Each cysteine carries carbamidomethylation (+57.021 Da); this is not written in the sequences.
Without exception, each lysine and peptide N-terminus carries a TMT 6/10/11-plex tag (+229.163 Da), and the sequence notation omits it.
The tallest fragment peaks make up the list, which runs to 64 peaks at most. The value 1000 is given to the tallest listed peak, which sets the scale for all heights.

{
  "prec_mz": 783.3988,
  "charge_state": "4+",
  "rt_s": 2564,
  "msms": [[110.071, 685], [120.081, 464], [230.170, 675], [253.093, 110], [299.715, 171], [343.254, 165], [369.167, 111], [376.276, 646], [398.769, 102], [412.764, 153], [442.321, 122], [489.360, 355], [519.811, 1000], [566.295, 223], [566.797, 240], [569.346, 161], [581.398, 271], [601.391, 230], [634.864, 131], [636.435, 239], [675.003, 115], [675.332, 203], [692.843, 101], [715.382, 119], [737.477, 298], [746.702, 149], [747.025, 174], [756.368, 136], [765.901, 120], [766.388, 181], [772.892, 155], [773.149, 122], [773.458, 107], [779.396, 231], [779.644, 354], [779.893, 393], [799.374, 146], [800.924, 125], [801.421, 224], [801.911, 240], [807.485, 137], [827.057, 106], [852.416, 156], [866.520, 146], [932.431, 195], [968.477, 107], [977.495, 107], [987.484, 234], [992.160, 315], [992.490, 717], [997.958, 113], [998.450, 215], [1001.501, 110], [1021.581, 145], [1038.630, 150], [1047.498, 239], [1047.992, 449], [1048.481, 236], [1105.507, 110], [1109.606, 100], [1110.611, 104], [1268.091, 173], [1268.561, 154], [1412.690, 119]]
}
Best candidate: LVRPEVDVMCTAFHDNEETFLK + a sodium ion in place of a proton (+21.982 Da) (site open)
Probability: 90%
Protein match: Albumin (ALB, P02768)
Residues: 139-160
Fragment annotation:
519.811,b7²⁺
110.071,imm H
230.170,whole tag
376.276,y1
120.081,imm F
489.360,y2
737.477,y4
581.398,b3-NH3
636.435,y3
801.421,b12²⁺ isotope
299.715,b3²⁺
343.254,b1
569.346,b8²⁺
412.764,b5²⁺
866.520,y5
1021.581,b7-NH3
807.485,b5-NH3
634.864,b9²⁺
800.924,b12²⁺
442.321,b2
1110.611,y7 isotope
1109.606,y7

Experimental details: Organism(s): Homo sapiens. Sample conditions: material: vitreous humor. The protease here was trypsin. Fragmentation: HCD; instrument: Orbitrap Exploris 480.